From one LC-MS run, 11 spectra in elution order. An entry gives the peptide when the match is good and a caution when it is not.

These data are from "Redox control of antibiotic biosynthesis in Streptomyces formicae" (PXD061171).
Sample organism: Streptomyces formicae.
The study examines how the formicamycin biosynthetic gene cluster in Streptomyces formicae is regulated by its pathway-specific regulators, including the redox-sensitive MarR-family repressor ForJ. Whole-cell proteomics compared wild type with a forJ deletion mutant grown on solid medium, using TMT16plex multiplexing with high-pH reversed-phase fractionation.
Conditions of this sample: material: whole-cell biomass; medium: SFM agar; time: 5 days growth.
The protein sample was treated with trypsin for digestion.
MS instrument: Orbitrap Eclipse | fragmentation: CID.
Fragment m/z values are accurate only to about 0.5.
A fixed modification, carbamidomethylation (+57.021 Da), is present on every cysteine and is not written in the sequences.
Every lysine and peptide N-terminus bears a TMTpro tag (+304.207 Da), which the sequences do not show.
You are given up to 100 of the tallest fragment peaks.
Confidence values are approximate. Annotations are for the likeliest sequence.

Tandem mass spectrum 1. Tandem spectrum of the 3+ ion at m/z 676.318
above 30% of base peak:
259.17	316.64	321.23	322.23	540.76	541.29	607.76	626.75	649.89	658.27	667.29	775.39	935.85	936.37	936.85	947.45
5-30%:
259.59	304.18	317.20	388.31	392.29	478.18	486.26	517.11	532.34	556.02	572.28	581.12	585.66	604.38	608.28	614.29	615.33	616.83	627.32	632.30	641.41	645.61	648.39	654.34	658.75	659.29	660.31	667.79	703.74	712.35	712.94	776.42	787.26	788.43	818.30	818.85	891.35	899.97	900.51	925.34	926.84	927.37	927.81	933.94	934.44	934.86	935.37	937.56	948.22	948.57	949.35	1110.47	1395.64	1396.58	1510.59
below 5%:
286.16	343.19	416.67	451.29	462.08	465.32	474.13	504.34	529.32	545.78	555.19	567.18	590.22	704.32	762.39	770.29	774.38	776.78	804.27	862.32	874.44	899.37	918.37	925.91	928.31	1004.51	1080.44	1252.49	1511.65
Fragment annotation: {"304.18": "y(2) +ER", "259.17": "y(4)++ +GR", "632.30": "y(5) +D", "316.64": "y(5)++", "804.27": "y(7) +GD", "1080.44": "y(9) +YL", "540.76": "y(9)++", "1252.49": "y(11) +GD", "626.75": "y(11)++", "712.94": "y(13)++ +GN(deam)", "818.85": "y(15)++ +PN", "392.29": "b(1) +S", "775.39": "b(5)", "947.45": "b(7) +GD", "1110.47": "b(8) +Y", "1395.64": "b(11) +LGD", "1510.59": "b(12) +D", "926.84": "b(15)++ +GRE", "286.16": "y(2)-H2O", "614.29": "y(5)-H2O", "787.26": "y(7)-NH3", "776.42": "b(5) M+1", "788.43": "y(7)-NH3 M+1", "1396.58": "b(11) M+1", "1511.65": "b(12) M+1"}
Proposed sequence: SPNGN(deam)GDYLGDDGRER (55%); alternatively SPN(deam)GNGDYLGDDGRER (40%)
Localization is not certain.

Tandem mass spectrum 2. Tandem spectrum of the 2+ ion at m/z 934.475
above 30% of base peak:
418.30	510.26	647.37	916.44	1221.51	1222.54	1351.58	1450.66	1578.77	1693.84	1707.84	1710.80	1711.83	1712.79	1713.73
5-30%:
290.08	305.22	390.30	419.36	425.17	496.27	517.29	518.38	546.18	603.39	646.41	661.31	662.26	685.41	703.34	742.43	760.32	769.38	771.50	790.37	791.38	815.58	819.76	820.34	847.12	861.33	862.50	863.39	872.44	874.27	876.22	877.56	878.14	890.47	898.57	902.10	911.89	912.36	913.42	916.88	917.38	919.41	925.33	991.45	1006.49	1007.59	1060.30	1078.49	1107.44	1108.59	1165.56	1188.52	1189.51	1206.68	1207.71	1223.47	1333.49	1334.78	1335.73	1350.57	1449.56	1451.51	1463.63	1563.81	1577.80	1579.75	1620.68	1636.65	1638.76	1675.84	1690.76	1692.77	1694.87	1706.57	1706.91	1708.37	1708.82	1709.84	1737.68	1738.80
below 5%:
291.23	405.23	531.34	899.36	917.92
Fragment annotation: {"290.08": "y(2) +DR", "405.23": "y(3) +D", "661.31": "y(5) +QQ", "760.32": "y(6) +V", "861.33": "y(7) +T", "1221.51": "y(11)", "1350.57": "y(12) +E", "1449.56": "y(13) +V", "418.30": "b(1) +L", "517.29": "b(2) +V", "646.41": "b(3) +E", "703.34": "b(4) +G", "790.37": "b(5) +S", "877.56": "b(6) +S", "1006.49": "b(7) +E", "1107.44": "b(8) +T", "1206.68": "b(9) +V", "1334.78": "b(10) +Q", "1577.80": "b(12) +QD", "1692.77": "b(13) +D", "742.43": "y(6)-H2O", "1333.49": "y(12)-NH3", "685.41": "b(4)-H2O", "1675.84": "b(13)-NH3", "390.30": "a(1)", "419.36": "b(1) M+1"}
Proposed sequence: LVEGSSETVQQDDR via the M+1 peak (50%); alternatively LVEGSSETVQ(deam)QDDR (30%); alternatively LVEGSSETVQQ(deam)DDR (15%)
A deamidated peptide is hard to tell from a heavier isotope of the unmodified one.

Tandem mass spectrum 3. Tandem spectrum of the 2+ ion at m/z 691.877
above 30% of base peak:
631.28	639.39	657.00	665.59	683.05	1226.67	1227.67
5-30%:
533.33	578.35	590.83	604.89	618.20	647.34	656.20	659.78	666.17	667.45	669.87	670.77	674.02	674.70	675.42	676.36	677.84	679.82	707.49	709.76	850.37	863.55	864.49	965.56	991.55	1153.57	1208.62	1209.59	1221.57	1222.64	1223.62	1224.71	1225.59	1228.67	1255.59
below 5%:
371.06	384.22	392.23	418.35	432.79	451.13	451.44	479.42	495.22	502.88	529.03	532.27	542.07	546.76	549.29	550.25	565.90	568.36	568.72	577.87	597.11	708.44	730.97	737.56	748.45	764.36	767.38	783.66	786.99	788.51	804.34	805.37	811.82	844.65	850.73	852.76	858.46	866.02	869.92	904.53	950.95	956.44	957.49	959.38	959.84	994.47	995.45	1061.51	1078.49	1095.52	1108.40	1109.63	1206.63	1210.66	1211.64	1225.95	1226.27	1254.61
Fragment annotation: {"618.20": "y(5)", "675.42": "y(6) +G", "804.34": "y(7) +E", "392.23": "b(1) +S", "479.42": "b(2) +S", "578.35": "b(3) +V", "707.49": "b(4) +E", "764.36": "b(5) +G", "863.55": "b(6) +V", "994.47": "b(7) +M", "708.44": "b(4) M+1"}
Proposed sequence: SSVEGVMNVR via the M+1 peak (65%); alternatively SSVEGVMN(deam)VR (5%); alternatively anything else (30%)
A deamidated peptide is hard to tell from a heavier isotope of the unmodified one.

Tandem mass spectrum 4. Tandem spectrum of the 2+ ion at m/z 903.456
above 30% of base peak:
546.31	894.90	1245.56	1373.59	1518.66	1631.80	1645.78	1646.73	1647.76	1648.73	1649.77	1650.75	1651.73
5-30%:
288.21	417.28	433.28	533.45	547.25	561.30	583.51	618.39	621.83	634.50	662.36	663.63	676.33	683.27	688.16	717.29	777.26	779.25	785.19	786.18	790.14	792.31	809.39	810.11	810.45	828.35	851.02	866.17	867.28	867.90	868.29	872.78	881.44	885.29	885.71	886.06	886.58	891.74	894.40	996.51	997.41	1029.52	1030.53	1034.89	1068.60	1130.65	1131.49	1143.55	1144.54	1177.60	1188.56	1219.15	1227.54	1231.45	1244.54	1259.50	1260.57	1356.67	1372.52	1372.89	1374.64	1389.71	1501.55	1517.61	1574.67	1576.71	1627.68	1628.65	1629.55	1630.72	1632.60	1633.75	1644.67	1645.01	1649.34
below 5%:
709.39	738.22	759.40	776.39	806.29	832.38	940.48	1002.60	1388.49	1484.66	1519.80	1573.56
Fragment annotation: {"288.21": "y(2) +LR", "417.28": "y(3) +E", "546.31": "y(4) +E", "776.39": "y(6) +TE", "996.51": "y(8) +GY", "1143.55": "y(9) +F", "1244.54": "y(10) +T", "1372.52": "y(11) +Q", "433.28": "b(1) +Q", "561.30": "b(2) +Q", "662.36": "b(3) +T", "809.39": "b(4) +F", "1029.52": "b(6) +GY", "1130.65": "b(7) +T", "1259.50": "b(8) +E", "1388.49": "b(9) +E", "1517.61": "b(10) +E", "1630.72": "b(11) +L", "759.40": "y(6)-NH3", "1227.54": "y(10)-NH3", "792.31": "b(4)-NH3", "533.45": "a(2)", "634.50": "a(3)", "894.90": "precursor-NH3++", "547.25": "y(4) M+1"}
Proposed sequence: QQTFGYTEEELR via the M+1 peak (90%)

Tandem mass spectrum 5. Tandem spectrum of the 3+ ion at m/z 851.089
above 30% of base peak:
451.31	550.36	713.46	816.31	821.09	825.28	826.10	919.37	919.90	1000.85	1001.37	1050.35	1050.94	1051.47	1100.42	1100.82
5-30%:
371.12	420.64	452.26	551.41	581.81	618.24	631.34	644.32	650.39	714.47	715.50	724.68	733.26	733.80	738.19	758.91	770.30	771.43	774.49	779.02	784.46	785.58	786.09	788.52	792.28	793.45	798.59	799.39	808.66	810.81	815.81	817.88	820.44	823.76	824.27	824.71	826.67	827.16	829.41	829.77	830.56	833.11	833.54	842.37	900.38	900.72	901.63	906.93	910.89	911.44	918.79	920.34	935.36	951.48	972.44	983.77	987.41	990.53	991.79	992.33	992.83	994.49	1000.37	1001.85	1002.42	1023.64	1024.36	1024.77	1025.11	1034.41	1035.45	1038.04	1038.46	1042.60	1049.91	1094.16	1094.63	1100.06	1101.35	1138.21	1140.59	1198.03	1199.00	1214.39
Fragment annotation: {"451.31": "y(1) +K", "550.36": "y(2) +V", "713.46": "y(3) +Y", "784.46": "y(4) +A", "644.32": "y(8)++", "770.30": "b(4)", "1034.41": "b(6) +TY", "826.10": "b(11)++", "919.37": "b(13)++ +DA", "1000.85": "b(14)++ +Y", "1050.35": "b(15)++ +V", "452.26": "y(1) M+1", "551.41": "y(2) M+1", "714.47": "y(3) M+1", "771.43": "b(4) M+1", "1035.45": "b(6) M+1"}
Proposed sequence: STNYTYNNDSWDAYVK via the M+2 peak (40%); alternatively STNYTYNN(deam)DSWDAYVK via the M+1 peak (30%); alternatively STNYTYN(deam)NDSWDAYVK via the M+1 peak (20%); alternatively anything else (10%)
A deamidated peptide is hard to tell from a heavier isotope of the unmodified one.

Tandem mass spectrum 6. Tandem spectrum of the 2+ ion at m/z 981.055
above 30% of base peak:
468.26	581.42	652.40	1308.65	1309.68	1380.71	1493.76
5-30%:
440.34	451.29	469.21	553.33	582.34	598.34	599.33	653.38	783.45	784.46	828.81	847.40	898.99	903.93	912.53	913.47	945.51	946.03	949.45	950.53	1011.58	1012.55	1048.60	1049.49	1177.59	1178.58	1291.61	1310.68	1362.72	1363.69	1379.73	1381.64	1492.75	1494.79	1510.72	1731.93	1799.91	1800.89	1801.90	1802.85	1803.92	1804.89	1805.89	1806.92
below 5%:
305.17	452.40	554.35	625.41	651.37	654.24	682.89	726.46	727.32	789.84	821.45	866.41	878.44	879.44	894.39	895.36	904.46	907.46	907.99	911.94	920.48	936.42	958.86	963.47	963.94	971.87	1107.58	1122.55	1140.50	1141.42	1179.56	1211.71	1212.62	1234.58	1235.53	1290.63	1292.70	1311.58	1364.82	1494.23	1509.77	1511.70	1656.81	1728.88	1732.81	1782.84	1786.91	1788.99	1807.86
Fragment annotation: {"451.29": "y(1) +K", "598.34": "y(2) +F", "726.46": "y(3) +Q", "783.45": "y(4) +G", "912.53": "y(5) +E", "1011.58": "y(6) +V", "1140.50": "y(7) +E", "1211.71": "y(8) +A", "1308.65": "y(9) +P", "1379.73": "y(10) +A", "468.26": "b(1) +Y", "581.42": "b(2) +I", "652.40": "b(3) +A", "949.45": "b(6) +PAE", "1048.60": "b(7) +V", "1177.59": "b(8) +E", "1234.58": "b(9) +G", "1509.77": "b(11) +QF", "894.39": "y(5)-H2O", "1122.55": "y(7)-H2O", "1290.63": "y(9)-H2O", "1291.61": "y(9)-NH3", "440.34": "a(1)", "553.33": "a(2)", "1492.75": "y(11) or b(11)-NH3", "452.40": "y(1) M+1", "469.21": "b(1) M+1", "599.33": "y(2) M+1", "653.38": "b(3) M+1", "1141.42": "y(7) M+1", "1292.70": "y(9)-NH3 M+1"}
Proposed sequence: YIAPAEVEGQFK via the M+1 peak (99%)

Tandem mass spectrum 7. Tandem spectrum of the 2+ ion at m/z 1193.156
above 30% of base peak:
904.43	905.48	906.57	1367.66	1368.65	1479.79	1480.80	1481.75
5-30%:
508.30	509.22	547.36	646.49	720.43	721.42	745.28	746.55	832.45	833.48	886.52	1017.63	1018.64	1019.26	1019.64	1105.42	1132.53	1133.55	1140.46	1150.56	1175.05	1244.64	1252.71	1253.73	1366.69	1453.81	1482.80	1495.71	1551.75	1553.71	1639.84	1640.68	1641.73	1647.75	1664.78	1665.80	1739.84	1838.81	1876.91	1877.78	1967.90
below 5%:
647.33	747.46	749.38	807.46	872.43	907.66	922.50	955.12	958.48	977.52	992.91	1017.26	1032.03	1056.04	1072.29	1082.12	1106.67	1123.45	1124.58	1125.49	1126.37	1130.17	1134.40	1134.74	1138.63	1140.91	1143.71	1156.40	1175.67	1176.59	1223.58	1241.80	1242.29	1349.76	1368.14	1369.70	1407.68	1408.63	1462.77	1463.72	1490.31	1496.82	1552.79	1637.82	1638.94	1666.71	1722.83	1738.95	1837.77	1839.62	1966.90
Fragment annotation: {"508.30": "y(2) +GK", "720.43": "y(4) +PD", "807.46": "y(5) +S", "904.43": "y(6) +P", "1017.63": "y(7) +I", "1132.53": "y(8) +D", "1495.71": "y(11) +SFQ(deam)", "1639.84": "y(13) +SG", "1738.95": "y(14) +V", "547.36": "b(2) +IE", "646.49": "b(3) +V", "832.45": "b(5) +VS", "1252.71": "b(9)", "1367.66": "b(10) +D", "1480.80": "b(11) +I", "1664.78": "b(13) +PS", "1876.91": "b(15) +PD", "886.52": "y(6)-H2O", "1244.64": "y(9)-NH3", "958.48": "b(7)-H2O", "1349.76": "b(10)-H2O", "1462.77": "b(11)-H2O", "1463.72": "b(11)-NH3", "1647.75": "b(13)-NH3", "509.22": "y(2) M+1", "647.33": "b(3) M+1", "1133.55": "y(8) M+1", "1481.75": "b(11) M+1", "1496.82": "y(11) M+1", "1640.68": "y(13) M+1", "1665.80": "b(13) M+1"}
Proposed sequence: IEVVSGSFQ(deam)DIPSPDGK via the M+1 peak (90%)

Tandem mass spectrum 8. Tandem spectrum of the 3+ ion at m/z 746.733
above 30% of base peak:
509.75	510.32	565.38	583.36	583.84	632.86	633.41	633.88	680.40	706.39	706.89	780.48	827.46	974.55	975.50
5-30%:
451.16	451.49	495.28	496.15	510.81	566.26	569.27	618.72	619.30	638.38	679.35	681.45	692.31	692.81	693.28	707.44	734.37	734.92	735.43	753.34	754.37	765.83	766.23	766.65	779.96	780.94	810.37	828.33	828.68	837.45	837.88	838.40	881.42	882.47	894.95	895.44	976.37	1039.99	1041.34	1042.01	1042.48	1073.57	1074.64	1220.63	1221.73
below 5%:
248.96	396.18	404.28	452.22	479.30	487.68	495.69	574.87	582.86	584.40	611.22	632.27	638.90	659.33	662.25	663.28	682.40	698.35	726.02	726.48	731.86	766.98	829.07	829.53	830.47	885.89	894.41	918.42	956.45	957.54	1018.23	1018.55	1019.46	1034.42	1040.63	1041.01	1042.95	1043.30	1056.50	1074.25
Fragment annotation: {"565.38": "y(2) +NK", "680.40": "y(3) +N(deam)", "827.46": "y(4) +F", "974.55": "y(5) +F", "1073.57": "y(6) +V", "1220.63": "y(7) +F", "679.35": "y(8)++ +H", "496.15": "y(9)+++ +Q", "404.28": "b(1) +V", "638.38": "b(3) +FS", "753.34": "b(4) +D", "881.42": "b(5) +Q", "1018.55": "b(6) +H", "509.75": "b(6)++", "583.36": "b(7)++ +F", "632.86": "b(8)++ +V", "706.39": "b(9)++ +F", "779.96": "b(10)++ +F", "837.88": "b(11)++ +N(deam)", "894.41": "b(12)++ +N", "735.43": "b(4)-H2O", "566.26": "y(2) M+1", "681.45": "y(3) M+1", "754.37": "b(4) M+1", "828.33": "y(4) M+1", "882.47": "b(5) M+1", "975.50": "y(5) M+1"}
Proposed sequence: VFSDQHFVFFN(deam)NK (95%)

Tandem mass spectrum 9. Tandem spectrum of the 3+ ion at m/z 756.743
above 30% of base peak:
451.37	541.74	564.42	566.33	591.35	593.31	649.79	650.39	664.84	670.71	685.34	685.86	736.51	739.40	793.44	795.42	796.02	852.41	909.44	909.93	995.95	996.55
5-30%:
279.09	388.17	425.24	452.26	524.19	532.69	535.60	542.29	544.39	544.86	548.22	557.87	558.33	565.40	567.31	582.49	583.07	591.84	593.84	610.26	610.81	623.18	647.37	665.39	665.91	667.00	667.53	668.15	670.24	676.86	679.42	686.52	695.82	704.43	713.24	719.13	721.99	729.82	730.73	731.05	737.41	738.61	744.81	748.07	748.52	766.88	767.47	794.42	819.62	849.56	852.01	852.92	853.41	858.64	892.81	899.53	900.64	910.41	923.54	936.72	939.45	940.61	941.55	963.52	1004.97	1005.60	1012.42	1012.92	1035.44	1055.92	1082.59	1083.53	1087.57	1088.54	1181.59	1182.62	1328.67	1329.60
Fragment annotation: {"451.37": "y(1) +K", "564.42": "y(2) +L", "679.42": "y(3) +N(deam)", "793.44": "y(4) +N", "940.61": "y(5) +F", "1087.57": "y(6) +F", "544.39": "y(6)++", "593.84": "y(7)++ +V", "667.53": "y(8)++ +F", "1082.59": "b(7)", "541.74": "b(7)++", "1181.59": "b(8) +V", "591.35": "b(8)++", "1328.67": "b(9) +F", "664.84": "b(9)++", "795.42": "b(11)++ +FN", "909.93": "b(13)++ +N(deam)L", "923.54": "y(5)-NH3", "532.69": "b(7)-H2O++", "582.49": "b(8)-H2O++", "452.26": "y(1) M+1", "565.40": "y(2) M+1", "794.42": "y(4) M+1", "941.55": "y(5) M+1", "1088.54": "y(6) M+1", "1329.60": "b(9) M+1"}
Proposed sequence: VSSDQNFVFFNN(deam)LK (85%); alternatively anything else (15%)

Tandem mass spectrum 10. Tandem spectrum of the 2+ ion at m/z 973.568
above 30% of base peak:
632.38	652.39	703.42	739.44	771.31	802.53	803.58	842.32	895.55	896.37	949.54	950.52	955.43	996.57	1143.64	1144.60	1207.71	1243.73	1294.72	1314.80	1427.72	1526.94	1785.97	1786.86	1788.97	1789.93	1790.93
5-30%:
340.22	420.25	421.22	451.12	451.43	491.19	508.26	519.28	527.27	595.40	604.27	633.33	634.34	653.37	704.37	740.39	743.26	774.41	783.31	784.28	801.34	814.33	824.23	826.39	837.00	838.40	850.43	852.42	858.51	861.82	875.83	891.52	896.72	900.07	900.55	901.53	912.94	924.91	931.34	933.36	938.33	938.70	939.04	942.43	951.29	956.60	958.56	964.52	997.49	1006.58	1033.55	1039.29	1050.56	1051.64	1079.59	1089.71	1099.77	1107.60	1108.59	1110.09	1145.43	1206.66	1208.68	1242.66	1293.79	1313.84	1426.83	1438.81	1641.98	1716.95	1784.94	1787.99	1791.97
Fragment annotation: {"451.43": "y(1) +K", "508.26": "y(2) +G", "595.40": "y(3) +S", "652.39": "y(4) +G", "739.44": "y(5) +S", "838.40": "y(6) +V", "895.55": "y(7) +G", "996.57": "y(8) +T", "1143.64": "y(9) +F", "1242.66": "y(10) +V", "1313.84": "y(11) +A", "1426.83": "y(12) +L", "420.25": "b(1) +D", "519.28": "b(2) +V", "632.38": "b(3) +L", "703.42": "b(4) +A", "802.53": "b(5) +V", "949.54": "b(6) +F", "1050.56": "b(7) +T", "1107.60": "b(8) +G", "1206.66": "b(9) +V", "1293.79": "b(10) +S", "1033.55": "b(7)-NH3", "1089.71": "b(8)-H2O", "774.41": "a(5)", "1079.59": "a(8)", "421.22": "b(1) M+1", "633.33": "b(3) M+1", "653.37": "y(4) M+1", "704.37": "b(4) M+1", "740.39": "y(5) M+1", "950.52": "b(6) M+1", "997.49": "y(8) M+1"}
Proposed sequence: DVLAVFTGVSGSGK via the M+1 peak (99%)

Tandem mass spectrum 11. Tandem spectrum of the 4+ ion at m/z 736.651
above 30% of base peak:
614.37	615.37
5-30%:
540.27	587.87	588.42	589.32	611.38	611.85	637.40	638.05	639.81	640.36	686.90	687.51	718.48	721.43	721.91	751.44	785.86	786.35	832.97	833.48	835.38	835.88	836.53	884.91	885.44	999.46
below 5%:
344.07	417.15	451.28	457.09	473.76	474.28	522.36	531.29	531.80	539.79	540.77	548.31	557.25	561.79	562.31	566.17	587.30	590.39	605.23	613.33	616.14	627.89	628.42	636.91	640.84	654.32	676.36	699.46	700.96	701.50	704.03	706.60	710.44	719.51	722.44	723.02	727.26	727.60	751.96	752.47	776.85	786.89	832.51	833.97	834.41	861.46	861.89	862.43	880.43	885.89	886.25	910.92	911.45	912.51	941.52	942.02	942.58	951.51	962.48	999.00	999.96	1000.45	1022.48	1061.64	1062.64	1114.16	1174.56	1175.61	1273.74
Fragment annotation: {"639.81": "y(12)++", "721.43": "y(13)++ +Y", "786.35": "y(14)++ +E", "835.88": "y(15)++ +V", "885.44": "y(16)++ +V", "999.00": "y(18)++ +DI", "605.23": "b(3) +QTA", "718.48": "b(4) +I", "833.48": "b(5) +D", "1061.64": "b(7) +LD", "587.87": "b(8)++ +I", "637.40": "b(9)++ +V", "686.90": "b(10)++ +V", "751.44": "b(11)++ +E", "832.97": "b(12)++ +Y", "861.46": "b(13)++ +G", "588.42": "b(3)-NH3", "719.51": "b(4) M+1", "1062.64": "b(7) M+1"}
Proposed sequence: QTAIDLDIVVEYGVPITDVAHDVR via the M+1 peak (99%)